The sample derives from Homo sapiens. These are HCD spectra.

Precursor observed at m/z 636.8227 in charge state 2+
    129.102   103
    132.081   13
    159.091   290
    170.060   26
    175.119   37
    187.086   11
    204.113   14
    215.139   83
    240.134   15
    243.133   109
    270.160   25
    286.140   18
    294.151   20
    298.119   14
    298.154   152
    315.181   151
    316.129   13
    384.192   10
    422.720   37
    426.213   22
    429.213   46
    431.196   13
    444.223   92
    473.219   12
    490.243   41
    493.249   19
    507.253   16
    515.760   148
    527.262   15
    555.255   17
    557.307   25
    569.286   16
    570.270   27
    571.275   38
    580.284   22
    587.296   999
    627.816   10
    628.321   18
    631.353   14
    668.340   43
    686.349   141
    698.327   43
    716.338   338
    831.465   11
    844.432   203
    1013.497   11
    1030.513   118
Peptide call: LEWKEPPSMR 99%
Chemical formula: C57H89N15O16S
Calculated mass: 1271.6332 Da
Mass error: -1.9 ppm
Intensity explained: 86%
Source protein: IgG receptor FcRn large subunit p51 (FCGRT, P55899)
Location: 197-206
Marked peaks:
159.091  immonium W
175.119  y1+
215.139  a2+
243.133  b2+
294.151  y5++
298.119  int EW-H2O
315.181  int WK
316.129  int EW
422.720  y7++
426.213  int EWK-H2O
429.213  b3+
444.223  int EWK
473.219  y4-NH3+
490.243  y4+
515.760  y8++
557.307  b4+
569.286  y5-H2O+
570.270  y5-NH3+
571.275  y9-H2O++
580.284  y9++
587.296  y5+
627.816  precursor-H2O++
668.340  b5-H2O+
686.349  b5+
698.327  y6-H2O+
716.338  y6+
844.432  y7+
1030.513  y8+